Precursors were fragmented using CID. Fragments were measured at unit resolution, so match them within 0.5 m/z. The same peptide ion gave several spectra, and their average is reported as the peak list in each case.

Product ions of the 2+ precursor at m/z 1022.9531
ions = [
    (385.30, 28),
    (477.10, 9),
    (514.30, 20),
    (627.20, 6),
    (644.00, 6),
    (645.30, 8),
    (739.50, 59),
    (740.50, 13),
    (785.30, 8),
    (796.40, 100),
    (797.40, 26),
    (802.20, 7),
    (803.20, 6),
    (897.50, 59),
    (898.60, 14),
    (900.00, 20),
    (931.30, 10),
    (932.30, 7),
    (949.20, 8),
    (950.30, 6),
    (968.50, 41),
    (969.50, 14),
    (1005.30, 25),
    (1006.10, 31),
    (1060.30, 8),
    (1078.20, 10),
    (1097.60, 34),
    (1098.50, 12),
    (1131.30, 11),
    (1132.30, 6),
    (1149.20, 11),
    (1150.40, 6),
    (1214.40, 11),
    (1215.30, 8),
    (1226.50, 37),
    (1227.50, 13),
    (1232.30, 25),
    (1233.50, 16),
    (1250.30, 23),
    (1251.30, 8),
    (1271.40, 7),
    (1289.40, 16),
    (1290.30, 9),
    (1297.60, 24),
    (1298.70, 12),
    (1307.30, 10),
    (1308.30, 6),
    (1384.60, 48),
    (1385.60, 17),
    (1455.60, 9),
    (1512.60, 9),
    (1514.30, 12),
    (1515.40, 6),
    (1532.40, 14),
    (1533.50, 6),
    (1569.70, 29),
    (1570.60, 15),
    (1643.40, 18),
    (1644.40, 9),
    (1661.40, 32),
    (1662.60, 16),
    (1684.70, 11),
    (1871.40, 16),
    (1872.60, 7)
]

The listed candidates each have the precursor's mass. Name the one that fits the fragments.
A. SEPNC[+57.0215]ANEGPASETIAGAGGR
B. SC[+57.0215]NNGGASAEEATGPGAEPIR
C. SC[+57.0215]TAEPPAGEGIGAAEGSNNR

B = SC[+57.0215]NNGGASAEEATGPGAEPIR.

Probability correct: 99%
Marked peaks: 385.30 [y3]; 514.30 [y4]; 739.50 [y7]; 740.50 [y7 M+1]; 785.30 [y17++]; 796.40 [y8]; 797.40 [y8 M+1]; 802.20 [b9-NH3]; 897.50 [y9]; 898.60 [y9 M+1]; 931.30 [b10-NH3]; 932.30 [b10-NH3 M+1]; 968.50 [y10]; 969.50 [y10 M+1]; 1060.30 [b11-NH3]; 1097.60 [y11]; 1098.50 [y11 M+1]; 1131.30 [b12-NH3]; 1132.30 [b12-NH3 M+1]; 1226.50 [y12]; 1227.50 [y12 M+1]; 1289.40 [b14-NH3]; 1290.30 [b14-NH3 M+1]; 1297.60 [y13]; 1298.70 [y13 M+1]; 1384.60 [y14]; 1385.60 [y14 M+1]; 1455.60 [y15]; 1512.60 [y16]; 1569.70 [y17]; 1570.60 [y17 M+1]